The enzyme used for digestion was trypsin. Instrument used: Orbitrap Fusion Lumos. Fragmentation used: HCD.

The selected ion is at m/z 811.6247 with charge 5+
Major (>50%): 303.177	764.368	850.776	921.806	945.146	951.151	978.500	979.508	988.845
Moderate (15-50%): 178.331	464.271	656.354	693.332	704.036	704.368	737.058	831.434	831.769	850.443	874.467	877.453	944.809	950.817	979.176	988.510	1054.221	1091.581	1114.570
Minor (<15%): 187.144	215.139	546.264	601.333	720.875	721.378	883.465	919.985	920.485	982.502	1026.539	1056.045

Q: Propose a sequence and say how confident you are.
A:
  [+229.1629]-YAHLSARPADEIAVDRDVPWGVDSLITLAFQDQR 99%

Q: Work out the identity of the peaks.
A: 187.144 = internal-IT-CO, 215.139 = internal-IT, 303.177 = y2, 464.271 = b2, 546.264 = y4, 601.333 = b3, 656.354 = b10^2, 693.332 = y5, 704.036 = b17^3, 704.368 = b17^3 isotope, 720.875 = b11^2, 721.378 = b11^2 isotope, 737.058 = b18^3, 764.368 = y6, 831.434 = b20^3, 831.769 = b20^3 isotope, 850.443 = b21^3, 850.776 = b21^3 isotope, 877.453 = y7, 883.465 = b22^3, 919.985 = b15^2, 920.485 = b15^2 isotope, 921.806 = b23^3, 950.817 = b24^3, 951.151 = b24^3 isotope, 978.500 = y8, 979.508 = y8 isotope, 988.510 = b25^3, 988.845 = b25^3 isotope, 1091.581 = y9

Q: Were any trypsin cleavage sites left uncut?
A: 1, C-terminal to R16.

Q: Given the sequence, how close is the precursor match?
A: m/z calculated: 811.6255. Resulting error: -1.0 ppm.

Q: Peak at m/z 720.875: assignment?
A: m/z 720.875 = b11^2; the first 11 residues (YAHLSARPADE), charge 2+.